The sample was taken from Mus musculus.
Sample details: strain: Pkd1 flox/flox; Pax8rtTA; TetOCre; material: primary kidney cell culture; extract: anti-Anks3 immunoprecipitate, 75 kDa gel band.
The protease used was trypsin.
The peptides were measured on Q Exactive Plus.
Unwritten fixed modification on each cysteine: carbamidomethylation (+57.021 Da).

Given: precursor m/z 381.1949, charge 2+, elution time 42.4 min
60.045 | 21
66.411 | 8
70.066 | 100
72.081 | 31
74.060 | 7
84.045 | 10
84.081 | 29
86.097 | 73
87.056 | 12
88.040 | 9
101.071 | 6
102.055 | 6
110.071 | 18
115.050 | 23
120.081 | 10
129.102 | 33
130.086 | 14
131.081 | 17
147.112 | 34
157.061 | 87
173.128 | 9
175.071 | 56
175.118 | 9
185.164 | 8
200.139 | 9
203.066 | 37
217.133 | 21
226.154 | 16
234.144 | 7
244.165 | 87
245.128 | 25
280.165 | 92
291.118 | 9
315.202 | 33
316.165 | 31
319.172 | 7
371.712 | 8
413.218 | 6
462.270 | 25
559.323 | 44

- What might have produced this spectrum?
  SDPFAPK (prob. 99%)

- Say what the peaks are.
  147.112 is y1, 244.165 is y2, 315.202 is y3, 462.270 is y4, 559.323 is y5, 280.165 is y5++, 203.066 is b2, 129.102 is y1-H2O, 130.086 is y1-NH3, 226.154 is y2-H2O, 60.045 is a1, 175.071 is a2, 217.133 is internal PF-CO, 245.128 is internal PF, 316.165 is internal PFA, 413.218 is internal PFAP, 70.066 is imm P, 84.081 is imm K-NH3, 88.040 is imm D, 120.081 is imm F

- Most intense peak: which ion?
  The ion at m/z 70.066 is imm P, corresponding to the immonium ion of proline.

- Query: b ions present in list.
  b2.